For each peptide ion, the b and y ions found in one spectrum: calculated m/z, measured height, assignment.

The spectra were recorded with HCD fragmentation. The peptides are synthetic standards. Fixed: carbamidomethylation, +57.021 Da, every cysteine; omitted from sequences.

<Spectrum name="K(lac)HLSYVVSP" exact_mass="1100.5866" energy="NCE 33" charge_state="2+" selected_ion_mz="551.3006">
<mz>116.071 302.171 401.239 451.266 538.298 564.303 701.362 901.478</mz>
<int>2.2 1.5 15.4 8.3 25.0 7.1 100.0 39.6</int>
<label>"y1" "y3" "y4" "b3" "b4" "y5" "b5" "y8"</label>
</Spectrum>

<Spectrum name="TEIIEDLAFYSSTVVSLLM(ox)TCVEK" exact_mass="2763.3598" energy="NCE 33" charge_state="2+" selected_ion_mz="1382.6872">
<mz>147.113 1470.700 1569.768 1668.837</mz>
<int>27.9 100.0 71.1 70.4</int>
<label>"y1" "b13" "b14" "b15"</label>
</Spectrum>

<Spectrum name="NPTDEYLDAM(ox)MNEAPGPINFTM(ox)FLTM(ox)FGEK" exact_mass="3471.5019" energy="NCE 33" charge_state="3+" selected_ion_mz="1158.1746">
<mz>147.113 212.103 276.155 313.151 314.144 333.177 421.210 428.178 480.245 557.220 627.281 720.284 728.328 833.368 841.412 854.410 931.447 948.395 988.481 1019.432 1135.516 1166.467 1236.564 1297.508 1383.632 1497.675 1861.886</mz>
<int>52.1 73.6 25.8 46.4 27.1 68.8 28.2 32.4 100.0 52.7 41.3 55.4 85.6 42.6 36.0 8.5 64.0 66.5 47.9 66.0 22.7 43.5 42.7 8.5 32.6 25.4 20.6</int>
<label>"y1" "b2" "y2" "b3" "y5^2" "y3" "y7^2" "b4" "y4" "b5" "y5" "b6" "y6" "b7" "y7" "y14^2" "y16^2" "b8" "y8" "b9" "y9" "b10" "y10" "b11" "y11" "y12" "y16"</label>
</Spectrum>

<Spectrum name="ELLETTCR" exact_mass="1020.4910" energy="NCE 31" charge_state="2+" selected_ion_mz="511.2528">
<mz>175.119 243.134 269.126 333.647 335.150 356.218 390.189 436.197 446.731 537.245 586.308 666.288 779.372 892.456</mz>
<int>14.9 60.1 3.3 0.2 7.8 3.1 3.5 22.4 0.9 89.1 0.6 100.0 75.3 1.7</int>
<label>"y1" "b2" "y4^2" "y5^2" "y2" "b3" "y6^2" "y3" "y7^2" "y4" "b5" "y5" "y6" "y7"</label>
</Spectrum>

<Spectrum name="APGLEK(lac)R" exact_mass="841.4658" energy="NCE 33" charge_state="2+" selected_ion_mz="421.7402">
<mz>169.097 175.119 226.119 309.184 339.203 375.235 504.278 617.362 674.383</mz>
<int>21.4 23.7 14.2 1.3 1.5 39.4 15.5 8.5 100.0</int>
<label>"b2" "y1" "b3" "y4^2" "b4" "y2" "y3" "y4" "y5"</label>
</Spectrum>

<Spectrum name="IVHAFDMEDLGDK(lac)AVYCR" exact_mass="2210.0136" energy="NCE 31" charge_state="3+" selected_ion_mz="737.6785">
<mz>175.119 213.160 350.219 421.256 472.221 498.213 520.745 529.734 568.324 597.281 614.787 634.801 683.351 807.877 814.392 857.411 868.435 943.434 1018.958 1040.483 1058.461 1171.545 1228.567 1268.594 1343.594 1543.710</mz>
<int>78.3 4.1 41.4 33.9 9.3 2.3 2.1 12.9 29.3 1.7 3.1 1.1 48.4 2.5 37.0 2.0 4.9 20.9 0.2 30.2 100.0 17.2 14.7 0.3 16.5 1.8</int>
<label>"y1" "b2" "b3" "b4" "b8^2" "y3" "y8^2" "b9^2" "b5" "y4" "b11^2" "y10^2" "b6" "b14^2" "b7" "b15^2" "y6" "b8" "b17^2" "y8" "b9" "b10" "b11" "y10" "b12" "b13"</label>
</Spectrum>

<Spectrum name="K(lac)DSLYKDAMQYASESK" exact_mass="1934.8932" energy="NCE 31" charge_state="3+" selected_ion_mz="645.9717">
<mz>147.113 234.145 316.150 340.169 342.664 363.187 403.182 404.216 450.219 461.729 497.248 521.257 565.245 629.293 684.320 807.425 812.378 922.452 943.419 993.489 1014.456 1124.529 1129.483 1420.641 1486.688</mz>
<int>74.5 41.1 60.8 45.0 26.6 18.3 13.7 6.1 64.2 43.4 21.0 84.9 3.9 5.8 100.0 24.4 74.7 15.0 27.4 88.0 8.6 44.8 24.3 2.3 4.0</int>
<label>"y1" "y2" "b2" "b5^2" "y6^2" "y3" "b3" "b6^2" "y4" "b7^2" "b8^2" "y5" "y10^2" "y11^2" "y6" "b6" "y7" "b7" "y8" "b8" "y9" "b9" "y10" "y12" "b12"</label>
</Spectrum>

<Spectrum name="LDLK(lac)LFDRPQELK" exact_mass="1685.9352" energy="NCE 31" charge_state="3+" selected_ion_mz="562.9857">
<mz>147.113 229.118 260.197 307.679 328.205 342.202 385.730 389.239 443.243 516.777 542.318 573.319 614.351 649.859 655.403 673.377 729.919 770.452 787.433 802.471 885.479 917.498 1032.547 1145.631 1298.710 1345.747 1427.753</mz>
<int>88.0 84.7 83.0 0.5 2.5 10.3 9.1 12.8 7.8 25.2 23.7 70.4 10.4 12.6 1.8 81.4 97.7 24.1 100.0 0.7 18.3 0.6 43.0 30.5 0.3 4.5 1.1</int>
<label>"y1" "b2" "y2" "y5^2" "b5^2" "b3" "y6^2" "y3" "y7^2" "y8^2" "b4" "y9^2" "y5" "b10^2" "b5" "y10^2" "y11^2" "y6" "y12^2" "b6" "y7" "b7" "y8" "y9" "b10" "y10" "b11"</label>
</Spectrum>

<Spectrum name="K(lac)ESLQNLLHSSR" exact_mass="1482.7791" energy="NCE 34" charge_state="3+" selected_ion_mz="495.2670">
<mz>175.119 243.625 262.151 300.167 330.166 349.183 413.730 417.198 477.759 486.242 530.282 534.301 577.817 599.326 642.339 658.341 712.410 772.384 826.453 954.512 1067.596</mz>
<int>47.4 18.9 6.8 4.3 18.8 35.1 5.4 12.4 4.2 100.0 10.2 3.8 17.2 52.6 7.2 5.7 18.9 8.5 36.5 22.4 3.5</int>
<label>"y1" "y4^2" "y2" "y5^2" "b2" "y3" "y7^2" "b3" "y8^2" "y4" "b4" "y9^2" "y10^2" "y5" "y11^2" "b5" "y6" "b6" "y7" "y8" "y9"</label>
</Spectrum>